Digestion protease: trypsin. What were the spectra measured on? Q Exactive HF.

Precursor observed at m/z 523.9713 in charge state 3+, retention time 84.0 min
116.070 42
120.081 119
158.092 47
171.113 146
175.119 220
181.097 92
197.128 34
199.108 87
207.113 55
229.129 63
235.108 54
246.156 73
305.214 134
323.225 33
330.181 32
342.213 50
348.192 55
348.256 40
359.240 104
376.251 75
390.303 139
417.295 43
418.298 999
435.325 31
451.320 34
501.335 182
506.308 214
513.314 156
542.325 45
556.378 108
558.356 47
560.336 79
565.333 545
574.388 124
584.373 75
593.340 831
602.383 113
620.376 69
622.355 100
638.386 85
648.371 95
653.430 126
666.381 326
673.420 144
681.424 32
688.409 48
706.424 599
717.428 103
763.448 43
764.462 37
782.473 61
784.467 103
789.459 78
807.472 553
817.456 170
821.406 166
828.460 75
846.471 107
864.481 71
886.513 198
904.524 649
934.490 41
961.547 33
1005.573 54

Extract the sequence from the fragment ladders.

The precursor's neutral mass is 1568.892 Da, given m/z 523.9713 and charge 3+.

y ions, from the C-terminus, starting at water plus a proton (19.018):
y1 175.119: +156.101 = R
y2 246.156: +71.037 = A
y3 359.240: +113.084 = L/I
y4 506.308: +147.068 = F
y5 593.340: +87.032 = S
y6 706.424: +113.084 = L/I
y7 807.472: +101.048 = T
y8 904.524: +97.052 = P
y9 1005.573: +101.049 = T
From: last y ion; to: whole peptide (MH+); difference: 564.33 = a gap that may be L/I + M(+15.99), or P + Y, after taking off the terminal +304.21 (this step gives no order)

b series, read from the N-terminus, beginning at a proton (1.007):
b1 418.298: +417.291 = L/I with the terminal +304.21
b2 565.333: +147.035 = M(+15.99)
b3 666.381: +101.048 = T
b5 864.481: +198.100 = a gap that may be P + T (this step gives no order)

[+304.2071]-LM[+15.9949]TPTLSFLAR matches; calculated mass 1568.892 Da. The mass differences alone cannot distinguish L from I.

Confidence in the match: very strong, 99%
Identified fragments: {"b1": 418.30, "y5": 593.34, "y8": 904.52, "y6": 706.42, "y7": 807.47, "b2": 565.33, "b3": 666.38, "y1": 175.12, "y4": 506.31, "y8-18": 886.51, "b2-64": 501.34, "int TP-28": 171.11, "a1": 390.30, "cleaved tag": 305.21, "immonium F": 120.08, "b3-64": 602.38, "b5-18": 846.47, "y3": 359.24, "b3-18": 648.37, "int TP-18": 181.10, "int TP": 199.11, "a3": 638.39, "y7-18": 789.46, "y2": 246.16, "b5": 864.48, "y2-17": 229.13, "int LSF": 348.19, "int SF-28": 207.11, "y9": 1005.57, "int SF": 235.11, "y3-17": 342.21, "y6-18": 688.41, "y1-17": 158.09, "int LSF-18": 330.18}